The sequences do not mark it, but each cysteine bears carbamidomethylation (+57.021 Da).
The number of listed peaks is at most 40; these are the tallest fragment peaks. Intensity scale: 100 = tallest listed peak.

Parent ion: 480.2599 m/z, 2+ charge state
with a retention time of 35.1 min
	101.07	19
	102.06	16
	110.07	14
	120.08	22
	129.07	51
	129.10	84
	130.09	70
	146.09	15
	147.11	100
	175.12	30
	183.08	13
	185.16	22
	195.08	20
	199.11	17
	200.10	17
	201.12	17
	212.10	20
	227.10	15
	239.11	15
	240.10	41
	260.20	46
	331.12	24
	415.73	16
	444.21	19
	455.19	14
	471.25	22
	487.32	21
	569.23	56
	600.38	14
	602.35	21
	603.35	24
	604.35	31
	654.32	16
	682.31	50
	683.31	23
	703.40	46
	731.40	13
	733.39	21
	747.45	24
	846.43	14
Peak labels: y1 147.11 | y2 260.20 | y4 487.32 | y5 602.35 | y6 703.40 | y1-H2O 129.10 | y1-NH3 130.09 | b2-H2O 239.11 | b2-NH3 240.10 | b4-H2O 455.19 | b5-H2O 569.23 | b6-H2O 682.31 | a1 101.07 | precursor-H2O++ 471.25 | int TDN 331.12 | int TDNL 444.21
Peptide: QQTDNLLK (very strong)
Modifications: none
Backbone bonds with an ion: 5 of 7
Protein's organism: Homo sapiens
Residues whose order the peaks leave open: N5-L6

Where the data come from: Sample origin: Homo sapiens. Sample conditions: strain: VCaP; material: prostate cancer cell line. Digestion of the proteins employed trypsin. Fragment spectra were generated by HCD and measured on Q Exactive Plus.